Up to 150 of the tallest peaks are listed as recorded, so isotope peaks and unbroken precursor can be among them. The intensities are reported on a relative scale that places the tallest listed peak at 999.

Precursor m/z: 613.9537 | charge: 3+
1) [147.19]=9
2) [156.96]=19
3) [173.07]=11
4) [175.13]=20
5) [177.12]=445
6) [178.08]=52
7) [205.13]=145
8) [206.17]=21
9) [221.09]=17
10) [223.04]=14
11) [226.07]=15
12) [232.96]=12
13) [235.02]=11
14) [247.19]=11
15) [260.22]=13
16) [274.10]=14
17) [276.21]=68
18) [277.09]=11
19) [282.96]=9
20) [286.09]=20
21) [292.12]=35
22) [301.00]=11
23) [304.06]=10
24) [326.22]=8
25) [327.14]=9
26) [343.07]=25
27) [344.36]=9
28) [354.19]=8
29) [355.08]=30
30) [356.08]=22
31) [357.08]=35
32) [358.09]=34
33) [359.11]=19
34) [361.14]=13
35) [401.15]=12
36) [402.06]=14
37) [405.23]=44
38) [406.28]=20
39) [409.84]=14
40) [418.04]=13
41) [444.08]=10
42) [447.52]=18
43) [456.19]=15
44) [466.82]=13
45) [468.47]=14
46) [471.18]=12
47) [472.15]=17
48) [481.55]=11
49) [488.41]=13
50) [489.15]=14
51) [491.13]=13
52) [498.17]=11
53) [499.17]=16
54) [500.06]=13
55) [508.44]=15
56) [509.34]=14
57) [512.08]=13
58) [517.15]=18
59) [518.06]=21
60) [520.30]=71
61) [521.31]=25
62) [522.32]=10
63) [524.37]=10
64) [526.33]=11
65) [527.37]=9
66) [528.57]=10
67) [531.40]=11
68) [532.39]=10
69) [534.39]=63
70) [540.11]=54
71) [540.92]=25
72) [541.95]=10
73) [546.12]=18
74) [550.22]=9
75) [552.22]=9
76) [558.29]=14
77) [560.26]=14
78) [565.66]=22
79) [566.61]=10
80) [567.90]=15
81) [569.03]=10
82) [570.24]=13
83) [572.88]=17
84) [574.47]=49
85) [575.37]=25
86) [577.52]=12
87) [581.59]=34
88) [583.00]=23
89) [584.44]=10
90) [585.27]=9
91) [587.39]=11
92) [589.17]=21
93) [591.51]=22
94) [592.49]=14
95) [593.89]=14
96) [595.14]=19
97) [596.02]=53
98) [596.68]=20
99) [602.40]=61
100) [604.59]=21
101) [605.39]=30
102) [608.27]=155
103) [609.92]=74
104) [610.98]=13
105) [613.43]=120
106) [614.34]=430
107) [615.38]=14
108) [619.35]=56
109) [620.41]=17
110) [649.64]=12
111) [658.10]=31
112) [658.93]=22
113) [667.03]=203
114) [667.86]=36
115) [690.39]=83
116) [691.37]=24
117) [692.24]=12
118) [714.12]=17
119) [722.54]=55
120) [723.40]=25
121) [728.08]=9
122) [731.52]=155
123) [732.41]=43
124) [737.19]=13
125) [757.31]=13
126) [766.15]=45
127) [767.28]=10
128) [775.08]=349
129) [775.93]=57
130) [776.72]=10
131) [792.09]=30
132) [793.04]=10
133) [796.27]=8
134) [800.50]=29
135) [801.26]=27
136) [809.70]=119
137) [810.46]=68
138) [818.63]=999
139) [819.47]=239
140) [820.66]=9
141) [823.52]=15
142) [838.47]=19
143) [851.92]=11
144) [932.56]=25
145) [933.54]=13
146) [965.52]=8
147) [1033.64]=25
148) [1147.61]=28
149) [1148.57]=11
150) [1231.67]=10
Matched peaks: 175.13 y1; 276.21 y2; 405.23 y3; 520.30 y4; 619.35 y5; 690.39 y6; 932.56 y8; 1033.64 y9; 1147.61 y10; 574.47 y10²⁺; 609.92 y11²⁺; 667.03 y12²⁺; 731.52 y13²⁺; 775.08 y14²⁺; 818.63 y15²⁺; 205.13 b2; 292.12 b3; 800.50 y7-H2O; 809.70 y15-H2O²⁺; 177.12 a2; 608.27 precursor-H2O³⁺; 521.31 y4+i; 620.41 y5+i; 691.37 y6+i; 933.54 y8+i; 1148.57 y10+i
Call: GFSSENANTNKAVDETR
Probability correct: 0.99
Could also be: none close
Mods: none
Monoisotopic mass: 1838.8395 Da
Mass error: -0.1 ppm
Explained intensity: 52%
Bonds covered: 14 of 16
Organism: Ruminiclostridium cellulolyticum
Observed mass: 1838.839 Da
Residues whose order the peaks leave open: G1-F2, N10-K11

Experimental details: A four-species synthetic wetland community (cellulolytic fermenter, sulfate reducer, hydrogenotrophic and acetoclastic methanogens) was grown on cellulose for 7 days, with or without daily sulfate addition, to study cross-feeding and the response to sulfate intrusion. Sample details: organism: Ruminiclostridium cellulolyticum + Desulfovibrio vulgaris + Methanospirillum hungatei + Methanosaeta concilii; strain: H10 + Hildenborough + JF-1 + GP6; material: cells (quad-culture cell pellet); medium: modified VM medium with 10 g/L cellulose. Enzyme used for proteolysis: trypsin. Fragmentation by HCD; spectra measured on LTQ Orbitrap Elite. Expect fragment mass errors of up to 0.5 m/z.